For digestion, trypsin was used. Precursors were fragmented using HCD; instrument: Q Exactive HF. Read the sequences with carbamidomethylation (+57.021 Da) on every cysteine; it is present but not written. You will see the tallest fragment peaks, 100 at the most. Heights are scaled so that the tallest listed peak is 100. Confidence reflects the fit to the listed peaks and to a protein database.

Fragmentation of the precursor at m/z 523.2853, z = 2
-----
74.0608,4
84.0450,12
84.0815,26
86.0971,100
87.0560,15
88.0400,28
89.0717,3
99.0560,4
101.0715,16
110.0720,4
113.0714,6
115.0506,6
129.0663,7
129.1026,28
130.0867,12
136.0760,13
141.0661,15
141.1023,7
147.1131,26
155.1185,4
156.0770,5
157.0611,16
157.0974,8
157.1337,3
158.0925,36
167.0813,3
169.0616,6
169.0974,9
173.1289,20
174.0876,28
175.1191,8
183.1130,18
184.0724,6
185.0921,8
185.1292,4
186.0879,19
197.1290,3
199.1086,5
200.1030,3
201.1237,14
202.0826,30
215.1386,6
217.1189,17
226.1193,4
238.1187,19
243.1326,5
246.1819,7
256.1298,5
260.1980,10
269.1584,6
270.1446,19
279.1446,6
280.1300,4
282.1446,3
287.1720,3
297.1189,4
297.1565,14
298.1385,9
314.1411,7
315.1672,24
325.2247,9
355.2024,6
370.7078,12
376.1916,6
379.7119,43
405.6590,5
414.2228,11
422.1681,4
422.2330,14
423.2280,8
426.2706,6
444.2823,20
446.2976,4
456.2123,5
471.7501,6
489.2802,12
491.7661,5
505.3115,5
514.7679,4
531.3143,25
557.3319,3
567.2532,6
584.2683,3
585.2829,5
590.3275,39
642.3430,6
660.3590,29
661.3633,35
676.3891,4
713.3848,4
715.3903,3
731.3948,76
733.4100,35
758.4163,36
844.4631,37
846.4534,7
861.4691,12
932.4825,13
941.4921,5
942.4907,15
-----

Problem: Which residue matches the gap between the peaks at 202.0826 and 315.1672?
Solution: The interval measures 113.0846 and matches leucine or isoleucine (L/I), residue mass 113.0841.

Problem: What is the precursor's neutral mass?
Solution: Taking the proton mass 1.00728 off the m/z and then multiplying by 2 gives 1044.556 Da.

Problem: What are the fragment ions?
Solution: 147.11 y1; 246.18 y2; 444.28 y4; 531.31 y5; 660.36 y6; 731.39 y7; 202.08 b2; 315.17 b3; 129.10 y1-H2O; 130.09 y1-NH3; 426.27 y4-H2O; 642.34 y6-H2O; 713.38 y7-H2O; 184.07 b2-H2O; 297.16 b3-H2O; 298.14 b3-NH3; 584.27 b6-H2O; 87.06 a1; 174.09 a2; 287.17 a3; 514.77 prec-NH3++; 74.06 immonium T; 84.05 immonium E-H2O; 84.08 immonium K-NH3; 86.10 immonium L/I

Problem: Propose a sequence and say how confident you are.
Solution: NSLAESPTVK
Confidence in the match: 90%

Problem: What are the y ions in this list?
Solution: y1, y2, y4, y5, y6 and y7.